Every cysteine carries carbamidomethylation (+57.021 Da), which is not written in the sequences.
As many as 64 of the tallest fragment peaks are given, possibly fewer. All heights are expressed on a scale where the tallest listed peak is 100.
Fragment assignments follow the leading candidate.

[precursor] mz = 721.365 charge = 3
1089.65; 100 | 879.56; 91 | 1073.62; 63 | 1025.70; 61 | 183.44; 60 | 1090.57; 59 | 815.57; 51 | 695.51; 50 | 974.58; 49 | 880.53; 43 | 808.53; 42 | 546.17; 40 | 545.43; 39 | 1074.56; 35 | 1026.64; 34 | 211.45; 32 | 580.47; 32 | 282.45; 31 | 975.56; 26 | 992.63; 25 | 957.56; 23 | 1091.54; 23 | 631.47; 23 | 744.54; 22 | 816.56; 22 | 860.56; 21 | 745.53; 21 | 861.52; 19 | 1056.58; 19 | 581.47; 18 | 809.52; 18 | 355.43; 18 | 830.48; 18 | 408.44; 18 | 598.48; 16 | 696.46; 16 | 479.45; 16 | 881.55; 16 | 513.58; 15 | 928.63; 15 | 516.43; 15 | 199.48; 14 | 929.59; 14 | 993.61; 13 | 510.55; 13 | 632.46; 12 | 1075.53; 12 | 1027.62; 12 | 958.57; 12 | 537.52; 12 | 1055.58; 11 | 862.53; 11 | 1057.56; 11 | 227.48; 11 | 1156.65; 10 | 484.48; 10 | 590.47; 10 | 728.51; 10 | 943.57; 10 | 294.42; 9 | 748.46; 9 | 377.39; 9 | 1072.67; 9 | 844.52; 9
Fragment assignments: 355.43 is b3, 408.44 is y3, 479.45 is y4, 484.48 is b4, 537.52 is b9++, 545.43 is y10++, 580.47 is y5, 598.48 is b5, 695.51 is y6, 696.46 is y6 isotope, 728.51 is b6-NH3, 808.53 is y7, 809.52 is y7 isotope, 860.56 is b7, 879.56 is y8, 880.53 is y8 isotope, 957.56 is b8-NH3, 958.57 is b8-NH3 isotope, 974.58 is b8, 975.56 is b8 isotope, 992.63 is y9, 993.61 is y9 isotope, 1055.58 is b9-H2O, 1072.67 is y10-NH3, 1073.62 is b9, 1074.56 is b9 isotope, 1089.65 is y10, 1090.57 is y10 isotope
Putative peptide: ILQENFDNVPIALDTANM(+15.99)K
How sure: 50%
Alternatives: LLQENFDNVPIALDTANM(+15.99)K (prob. 50%)

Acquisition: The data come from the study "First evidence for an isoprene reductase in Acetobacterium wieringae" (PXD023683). Experimental condition: organism: enrichment culture (Acetobacterium wieringae and Comamonas sp.); material: cells; medium: H2/bicarbonate minimal medium; treatment: isoprene; time: 10 days. Proteins were proteolysed with trypsin. Data were collected with HCD fragmentation on Orbitrap Fusion Lumos. Expect fragment mass errors of up to 0.5 m/z.